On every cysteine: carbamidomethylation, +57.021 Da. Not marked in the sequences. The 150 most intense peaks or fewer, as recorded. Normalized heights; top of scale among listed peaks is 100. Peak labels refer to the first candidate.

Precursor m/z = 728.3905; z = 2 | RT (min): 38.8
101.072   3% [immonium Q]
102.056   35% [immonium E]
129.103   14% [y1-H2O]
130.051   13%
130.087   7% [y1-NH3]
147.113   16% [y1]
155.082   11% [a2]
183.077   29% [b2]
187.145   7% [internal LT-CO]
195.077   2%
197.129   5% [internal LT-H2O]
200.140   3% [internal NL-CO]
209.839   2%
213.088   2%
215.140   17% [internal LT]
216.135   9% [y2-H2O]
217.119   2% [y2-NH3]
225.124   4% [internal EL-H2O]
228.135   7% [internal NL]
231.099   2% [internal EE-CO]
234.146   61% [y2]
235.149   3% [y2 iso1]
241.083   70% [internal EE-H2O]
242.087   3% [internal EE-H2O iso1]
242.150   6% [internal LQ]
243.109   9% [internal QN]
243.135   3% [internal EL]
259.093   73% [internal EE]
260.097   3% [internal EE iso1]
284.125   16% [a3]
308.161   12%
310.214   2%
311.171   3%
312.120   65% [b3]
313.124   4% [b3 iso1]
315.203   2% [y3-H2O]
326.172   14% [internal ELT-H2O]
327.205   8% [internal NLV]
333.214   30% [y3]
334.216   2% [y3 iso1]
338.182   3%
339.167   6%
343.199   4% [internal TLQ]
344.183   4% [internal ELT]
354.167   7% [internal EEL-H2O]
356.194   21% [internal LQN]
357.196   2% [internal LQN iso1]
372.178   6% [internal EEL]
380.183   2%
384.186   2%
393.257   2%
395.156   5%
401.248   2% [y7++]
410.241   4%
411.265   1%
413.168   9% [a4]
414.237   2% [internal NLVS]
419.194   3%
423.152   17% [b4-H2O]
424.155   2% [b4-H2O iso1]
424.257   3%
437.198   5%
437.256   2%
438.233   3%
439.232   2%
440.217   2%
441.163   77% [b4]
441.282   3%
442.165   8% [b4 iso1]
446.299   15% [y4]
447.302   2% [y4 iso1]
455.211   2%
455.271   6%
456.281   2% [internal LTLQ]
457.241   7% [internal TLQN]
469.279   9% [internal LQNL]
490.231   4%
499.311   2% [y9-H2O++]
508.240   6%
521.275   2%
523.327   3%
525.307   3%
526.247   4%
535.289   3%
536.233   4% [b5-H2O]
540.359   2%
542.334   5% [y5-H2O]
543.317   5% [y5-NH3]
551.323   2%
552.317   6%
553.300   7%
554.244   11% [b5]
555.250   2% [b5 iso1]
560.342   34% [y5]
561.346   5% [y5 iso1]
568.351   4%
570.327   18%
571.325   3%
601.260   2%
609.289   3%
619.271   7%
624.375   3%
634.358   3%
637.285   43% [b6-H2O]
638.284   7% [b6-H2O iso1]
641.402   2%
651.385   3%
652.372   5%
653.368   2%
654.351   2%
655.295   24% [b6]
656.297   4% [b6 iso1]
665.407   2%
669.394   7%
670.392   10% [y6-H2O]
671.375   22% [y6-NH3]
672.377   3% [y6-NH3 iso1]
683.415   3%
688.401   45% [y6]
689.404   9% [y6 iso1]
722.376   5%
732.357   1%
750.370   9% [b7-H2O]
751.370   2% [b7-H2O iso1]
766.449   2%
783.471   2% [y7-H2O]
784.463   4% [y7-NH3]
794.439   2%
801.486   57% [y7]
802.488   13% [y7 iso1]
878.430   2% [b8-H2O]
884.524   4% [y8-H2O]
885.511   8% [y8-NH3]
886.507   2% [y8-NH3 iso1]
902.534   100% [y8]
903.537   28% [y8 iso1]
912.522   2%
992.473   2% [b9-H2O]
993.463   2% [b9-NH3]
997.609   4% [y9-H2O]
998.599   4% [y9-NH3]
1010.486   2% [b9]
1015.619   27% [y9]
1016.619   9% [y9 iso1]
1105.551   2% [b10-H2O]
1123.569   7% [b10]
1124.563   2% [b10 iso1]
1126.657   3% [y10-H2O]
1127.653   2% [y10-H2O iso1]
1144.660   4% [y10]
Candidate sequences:
- (-17.03)-QAEELTLQNLVSK: near certain, 99%
Mods: cyclisation to pyroglutamate on the N-terminus
Bond coverage: 11 of 12
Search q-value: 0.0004
Precursor neutral mass: 1454.766 Da

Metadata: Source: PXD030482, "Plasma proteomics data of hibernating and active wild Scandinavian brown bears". The analysed material came from Ursus arctos arctos. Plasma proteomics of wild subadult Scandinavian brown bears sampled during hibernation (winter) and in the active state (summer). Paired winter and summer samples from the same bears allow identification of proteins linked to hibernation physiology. Sample details: material: blood plasma (EDTA); extract: 50K MWCO filter permeate. Digestion of the proteins employed trypsin. MS/MS on Q Exactive HF, fragmentation by HCD.